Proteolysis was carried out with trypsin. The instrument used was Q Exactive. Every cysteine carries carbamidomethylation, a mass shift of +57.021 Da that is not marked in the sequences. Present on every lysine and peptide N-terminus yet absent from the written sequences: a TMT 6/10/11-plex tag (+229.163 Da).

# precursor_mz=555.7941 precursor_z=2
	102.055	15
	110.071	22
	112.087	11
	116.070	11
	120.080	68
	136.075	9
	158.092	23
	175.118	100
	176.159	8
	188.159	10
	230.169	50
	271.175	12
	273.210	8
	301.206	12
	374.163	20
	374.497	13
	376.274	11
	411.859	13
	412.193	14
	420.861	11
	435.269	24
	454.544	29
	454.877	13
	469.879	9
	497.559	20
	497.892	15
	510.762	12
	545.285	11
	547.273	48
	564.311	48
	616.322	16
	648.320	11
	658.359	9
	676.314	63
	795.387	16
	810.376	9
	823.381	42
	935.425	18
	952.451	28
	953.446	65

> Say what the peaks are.
ion	m/z
y1+	175.118
y3+	435.269
y4+	564.311
y6+	810.376
b1+	301.206
b3+	547.273
b4+	676.314
b5+	823.381
y1-NH3+	158.092
y2-NH3+	271.175
a1+	273.210
a4+	648.320
a5+	795.387
immonium E	102.055
immonium R-NH3	112.087
immonium F	120.080
whole tag	230.169

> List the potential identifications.
AMDEFLR
Confidence: firm

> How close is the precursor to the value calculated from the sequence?
m/z calculated: 555.7944. Resulting error: -0.5 ppm.